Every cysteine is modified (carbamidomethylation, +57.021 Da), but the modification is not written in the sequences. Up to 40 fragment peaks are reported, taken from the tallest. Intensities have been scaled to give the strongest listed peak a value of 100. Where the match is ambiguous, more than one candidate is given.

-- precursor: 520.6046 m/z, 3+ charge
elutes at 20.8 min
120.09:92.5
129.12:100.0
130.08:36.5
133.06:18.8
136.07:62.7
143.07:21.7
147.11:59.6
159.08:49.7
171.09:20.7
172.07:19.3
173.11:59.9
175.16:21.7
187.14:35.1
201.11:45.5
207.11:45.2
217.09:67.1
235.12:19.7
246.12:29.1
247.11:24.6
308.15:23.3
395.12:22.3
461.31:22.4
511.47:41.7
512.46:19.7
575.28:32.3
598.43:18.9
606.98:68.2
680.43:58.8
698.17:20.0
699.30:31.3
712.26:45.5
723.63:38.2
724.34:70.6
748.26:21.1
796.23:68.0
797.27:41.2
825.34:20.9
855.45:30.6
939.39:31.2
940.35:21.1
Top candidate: ISFCLNLHNQSVK (almost certain, 99%)
Mods: only the fixed ones
Calculated monoisotopic mass: 1558.7926 Da
Error: -0.4 ppm
Intensity explained: 48%
Bond coverage: 10 of 12
Source protein: Probable 26S proteasome non-ATPase regulatory subunit 3 (Rpn3, P25161)
Location: 441-453
Species: Drosophila melanogaster
Neutral mass: 1558.792 Da
Ion assignments: 147.11 is y1, 246.12 is y2, 461.31 is y4, 575.28 is y5, 712.26 is y6, 825.34 is y7, 939.39 is y8, 606.98 is y10^2, 680.43 is y11^2, 724.34 is y12^2, 201.11 is b2, 129.12 is y1-H2O, 173.11 is a2, 120.09 is imm(F), 940.35 is y8 isotope

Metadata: The study's record names Drosophila melanogaster and Homo sapiens. Peptides were produced with trypsin as the protease. Mass spectrometer: Orbitrap Fusion. Fragment tolerance: 0.5 m/z.